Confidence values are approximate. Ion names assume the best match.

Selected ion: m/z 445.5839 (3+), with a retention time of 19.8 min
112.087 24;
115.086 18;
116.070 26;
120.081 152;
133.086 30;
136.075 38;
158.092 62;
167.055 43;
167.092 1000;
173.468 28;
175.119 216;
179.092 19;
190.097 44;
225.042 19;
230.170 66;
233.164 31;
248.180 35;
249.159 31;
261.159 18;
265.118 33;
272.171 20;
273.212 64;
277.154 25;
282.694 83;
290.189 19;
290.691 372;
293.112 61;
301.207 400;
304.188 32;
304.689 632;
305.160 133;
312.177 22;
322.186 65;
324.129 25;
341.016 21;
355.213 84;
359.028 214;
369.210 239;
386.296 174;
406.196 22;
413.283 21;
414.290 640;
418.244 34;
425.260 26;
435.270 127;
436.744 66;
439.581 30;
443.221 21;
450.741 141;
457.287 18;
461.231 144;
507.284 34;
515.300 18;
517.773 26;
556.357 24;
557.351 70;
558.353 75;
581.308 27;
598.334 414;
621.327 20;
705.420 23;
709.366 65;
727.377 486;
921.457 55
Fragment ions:
- imm(R-NH3), 112.087
- imm(F), 120.081
- imm(Y), 136.075
- y1-NH3, 158.092
- y1, 175.119
- intact tag, 230.170
- internal LF-CO, 233.164
- internal YL-CO, 249.159
- internal LF, 261.159
- internal EY-CO, 265.118
- a1, 273.212
- internal YL, 277.154
- internal EY, 293.112
- b1, 301.207
- b3++, 304.689
- y2-NH3, 305.160
- y2, 322.186
- internal H(cam)E, 324.129
- b4++, 369.210
- a2, 386.296
- internal EYL, 406.196
- b2, 414.290
- y3-NH3, 418.244
- y3, 435.270
- precursor-H2O+++, 439.581
- b5++, 450.741
- y6++, 461.231
- b6++, 507.284
- y7++, 517.773
- y4-NH3, 581.308
- y4, 598.334
- y5-H2O, 709.366
- y5, 727.377
- y6, 921.457
Proposed peptide: (tmt)-AIH(cam)EYLFR
Match probability: 90%
Backbone bonds with an ion: 7 of 7 | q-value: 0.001 | Protein: 40S ribosomal protein s10-like protein (CTHT_0002610, G0RZD8) | Species: Chaetomium thermophilum | Residues whose order the peaks leave open: none

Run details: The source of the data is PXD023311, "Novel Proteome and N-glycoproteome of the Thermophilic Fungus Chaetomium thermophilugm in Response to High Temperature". Sample species: Thermochaetoides thermophila. Sample conditions: strain: CGMCC 3.17990; material: mycelium; medium: CCM medium; time: 3 days growth; temperature: 30, 50 and 55 °C mixed in one TMT set; fraction: 18. Proteolysis: trypsin. The instrument was Q Exactive Plus, and the fragmentation method was HCD.